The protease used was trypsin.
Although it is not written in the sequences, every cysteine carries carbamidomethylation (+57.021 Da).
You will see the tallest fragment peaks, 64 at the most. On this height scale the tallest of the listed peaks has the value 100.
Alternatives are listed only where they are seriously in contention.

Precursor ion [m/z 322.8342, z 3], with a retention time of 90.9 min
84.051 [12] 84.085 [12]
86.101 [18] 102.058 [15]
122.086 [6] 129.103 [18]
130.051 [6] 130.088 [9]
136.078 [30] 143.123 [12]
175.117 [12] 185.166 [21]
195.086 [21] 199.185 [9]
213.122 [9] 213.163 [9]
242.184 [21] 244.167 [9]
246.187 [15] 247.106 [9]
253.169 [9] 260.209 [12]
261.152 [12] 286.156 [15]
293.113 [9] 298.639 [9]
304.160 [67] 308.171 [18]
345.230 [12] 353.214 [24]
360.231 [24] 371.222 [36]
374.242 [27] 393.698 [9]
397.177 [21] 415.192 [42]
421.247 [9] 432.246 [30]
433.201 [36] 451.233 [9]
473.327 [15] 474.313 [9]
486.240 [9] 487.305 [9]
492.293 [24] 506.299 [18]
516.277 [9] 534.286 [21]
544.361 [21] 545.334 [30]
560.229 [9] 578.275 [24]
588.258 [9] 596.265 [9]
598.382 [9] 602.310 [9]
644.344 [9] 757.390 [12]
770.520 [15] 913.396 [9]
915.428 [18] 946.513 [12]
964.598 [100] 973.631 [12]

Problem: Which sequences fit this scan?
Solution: KLEYEER - firm, 99%

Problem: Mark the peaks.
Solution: 175.117: y1, 304.160: y2, 433.201: y3, 596.265: y4, 298.639: y4^2, 242.184: b2, 371.222: b3, 534.286: b4, 286.156: y2-H2O, 415.192: y3-H2O, 353.214: b3-H2O, 516.277: b4-H2O, 506.299: a4, 136.078: Y immonium
Looks chimeric with: GHIIAIGRK [z=3] - 195.086: b2, 308.171: b3, 360.231: y3, 421.247: b4, 492.293: b5, 770.520: y7